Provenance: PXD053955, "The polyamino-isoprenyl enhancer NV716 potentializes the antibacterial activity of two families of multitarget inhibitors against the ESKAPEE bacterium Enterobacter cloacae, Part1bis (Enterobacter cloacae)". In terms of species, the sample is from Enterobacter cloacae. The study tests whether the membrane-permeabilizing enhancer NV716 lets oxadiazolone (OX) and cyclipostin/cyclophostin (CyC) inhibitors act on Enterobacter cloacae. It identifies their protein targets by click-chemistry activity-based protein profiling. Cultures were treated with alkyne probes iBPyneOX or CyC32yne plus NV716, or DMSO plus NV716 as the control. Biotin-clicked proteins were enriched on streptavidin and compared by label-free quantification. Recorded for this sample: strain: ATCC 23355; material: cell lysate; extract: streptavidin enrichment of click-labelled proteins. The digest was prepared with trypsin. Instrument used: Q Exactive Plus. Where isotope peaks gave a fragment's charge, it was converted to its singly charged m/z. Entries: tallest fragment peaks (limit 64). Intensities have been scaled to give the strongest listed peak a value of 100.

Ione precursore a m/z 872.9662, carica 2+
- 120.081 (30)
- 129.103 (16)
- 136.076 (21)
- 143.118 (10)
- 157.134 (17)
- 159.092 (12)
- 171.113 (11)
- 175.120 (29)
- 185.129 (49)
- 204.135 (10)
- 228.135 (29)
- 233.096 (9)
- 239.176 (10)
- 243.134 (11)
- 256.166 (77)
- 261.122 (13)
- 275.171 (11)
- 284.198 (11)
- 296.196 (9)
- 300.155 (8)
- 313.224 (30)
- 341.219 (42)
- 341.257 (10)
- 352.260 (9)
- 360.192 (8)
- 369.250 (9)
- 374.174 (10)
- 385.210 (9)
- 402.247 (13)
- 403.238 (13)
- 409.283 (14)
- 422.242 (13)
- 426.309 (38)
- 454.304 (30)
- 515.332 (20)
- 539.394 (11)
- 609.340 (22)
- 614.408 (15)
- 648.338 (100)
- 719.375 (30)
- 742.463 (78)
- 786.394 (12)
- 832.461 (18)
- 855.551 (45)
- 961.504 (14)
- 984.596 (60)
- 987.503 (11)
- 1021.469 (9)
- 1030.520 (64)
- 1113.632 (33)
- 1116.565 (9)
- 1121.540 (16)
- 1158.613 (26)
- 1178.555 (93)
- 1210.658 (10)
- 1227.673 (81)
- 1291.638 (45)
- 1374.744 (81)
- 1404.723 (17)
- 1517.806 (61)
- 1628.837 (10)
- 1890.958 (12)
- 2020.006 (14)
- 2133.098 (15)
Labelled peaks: y2 +GK = 204.135; y3 +A = 275.171; y4 +F = 422.242; y6 +PE = 648.338; y7 +A = 719.375; y8 +L = 832.461; y9 +E = 961.504; y10 +C[+57.0215] = 1121.540; y11 +G = 1178.555; y12 +I = 1291.638; y13 +L = 1404.723; y14 +L = 1517.806; b2 +GL = 171.113; b3 +G = 228.135; b4 +L = 341.219; b5 +L = 454.304; y1-H2O = 129.103; a2 = 143.118; a4 = 313.224; a5 = 426.309; LGL internal = 284.198; PEF internal = 374.174; immonium F = 120.081
Peptide candidates:
- GLGLLIGC[+57.0215]ELAPEFAGK: 99%
Modifications: carbamidomethylation on C8
Chemical formula: C79H129N19O23S
Monoisotopic mass: 1743.9229 Da
Mass error: -2.9 ppm
Backbone bonds with an ion: 13 of 16
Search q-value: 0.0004